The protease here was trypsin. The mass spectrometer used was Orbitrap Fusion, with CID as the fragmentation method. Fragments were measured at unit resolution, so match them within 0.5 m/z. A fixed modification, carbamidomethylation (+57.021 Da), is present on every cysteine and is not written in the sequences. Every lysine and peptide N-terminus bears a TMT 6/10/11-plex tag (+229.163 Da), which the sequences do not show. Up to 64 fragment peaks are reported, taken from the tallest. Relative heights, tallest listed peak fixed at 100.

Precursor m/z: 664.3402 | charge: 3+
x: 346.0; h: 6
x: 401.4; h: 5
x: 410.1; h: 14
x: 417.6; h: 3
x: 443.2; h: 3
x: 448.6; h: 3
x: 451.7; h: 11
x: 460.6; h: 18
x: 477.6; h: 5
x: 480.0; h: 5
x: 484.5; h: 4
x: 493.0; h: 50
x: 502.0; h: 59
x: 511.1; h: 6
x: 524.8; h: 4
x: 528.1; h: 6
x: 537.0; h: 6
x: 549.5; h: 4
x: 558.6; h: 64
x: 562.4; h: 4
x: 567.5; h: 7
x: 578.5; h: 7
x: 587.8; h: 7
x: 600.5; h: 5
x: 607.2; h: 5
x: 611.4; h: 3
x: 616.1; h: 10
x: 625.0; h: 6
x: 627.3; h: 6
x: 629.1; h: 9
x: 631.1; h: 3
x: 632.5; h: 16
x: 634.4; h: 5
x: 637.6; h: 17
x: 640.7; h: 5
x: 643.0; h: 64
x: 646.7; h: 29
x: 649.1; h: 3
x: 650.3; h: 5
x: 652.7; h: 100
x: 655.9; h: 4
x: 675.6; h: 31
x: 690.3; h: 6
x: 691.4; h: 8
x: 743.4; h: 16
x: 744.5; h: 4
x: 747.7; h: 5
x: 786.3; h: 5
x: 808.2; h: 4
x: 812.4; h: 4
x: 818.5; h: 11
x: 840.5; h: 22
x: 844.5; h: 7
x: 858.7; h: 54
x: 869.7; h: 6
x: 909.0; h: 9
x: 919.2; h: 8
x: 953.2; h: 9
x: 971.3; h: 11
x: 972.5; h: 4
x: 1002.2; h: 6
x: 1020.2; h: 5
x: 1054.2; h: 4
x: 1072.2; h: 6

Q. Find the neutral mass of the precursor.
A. Taking the proton mass 1.00728 off the m/z and then multiplying by 3 gives 1989.999 Da.

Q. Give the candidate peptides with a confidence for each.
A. AM[Oxidation]NQQTTLDTPQLER (99%)

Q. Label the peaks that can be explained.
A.
- b7-H2O 2+, 502.0
- y9 2+, 537.0
- b8-H2O 2+, 558.6
- b10 2+, 675.6
- b4, 690.3
- y6, 743.4
- y6 M+1, 744.5
- b5, 818.5
- y7, 858.7
- b14 2+, 909.0
- y8, 971.3

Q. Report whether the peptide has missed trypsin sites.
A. No.

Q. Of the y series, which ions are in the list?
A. y6, y7, y8 and y9.

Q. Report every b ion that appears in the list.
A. b4, b5, b10 and b14.

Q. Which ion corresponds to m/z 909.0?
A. At m/z 909.0: b14 2+, corresponding to the first 14 residues (AMNQQTTLDTPQLE), charge 2+.